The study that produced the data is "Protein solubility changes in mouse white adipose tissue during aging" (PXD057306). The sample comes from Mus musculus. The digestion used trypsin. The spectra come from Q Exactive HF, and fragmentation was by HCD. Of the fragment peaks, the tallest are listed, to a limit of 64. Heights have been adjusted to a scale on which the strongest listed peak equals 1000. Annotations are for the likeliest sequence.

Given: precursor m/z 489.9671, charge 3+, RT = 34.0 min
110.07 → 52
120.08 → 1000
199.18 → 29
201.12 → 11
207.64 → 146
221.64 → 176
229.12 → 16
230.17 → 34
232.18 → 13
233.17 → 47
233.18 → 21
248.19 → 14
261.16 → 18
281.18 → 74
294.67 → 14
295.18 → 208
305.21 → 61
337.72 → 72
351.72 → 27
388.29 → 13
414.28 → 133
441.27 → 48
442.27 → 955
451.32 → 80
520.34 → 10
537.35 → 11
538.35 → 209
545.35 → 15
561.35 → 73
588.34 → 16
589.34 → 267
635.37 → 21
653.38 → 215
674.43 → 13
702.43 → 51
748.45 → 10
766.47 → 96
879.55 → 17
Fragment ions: y1+ = 451.32, y2+ = 538.35, y3+ = 653.38, y4+ = 766.47, y5+ = 879.55, b1+ = 442.27, b1++ = 221.64, b2+ = 589.34, b2++ = 295.18, b3+ = 702.43, b3++ = 351.72, y2-H2O+ = 520.34, y3-H2O+ = 635.37, y4-H2O+ = 748.45, a1+ = 414.28, a2+ = 561.35, a3+ = 674.43, internal-LD-CO = 201.12, internal-LD = 229.12, internal-FL-CO = 233.17, internal-FL = 261.16, Imm-H = 110.07, Imm-F = 120.08, cleaved tag = 305.21
First choice: [TMTpro]-HFLLDSK[TMTpro]
Probability correct: 99%
Theoretical neutral mass: 1466.8742 Da; Matched intensity: 88%; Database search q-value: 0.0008; From protein: Aminopeptidase N (Anpep, P97449); Position in protein: 565-571; Neutral mass: 1466.879 Da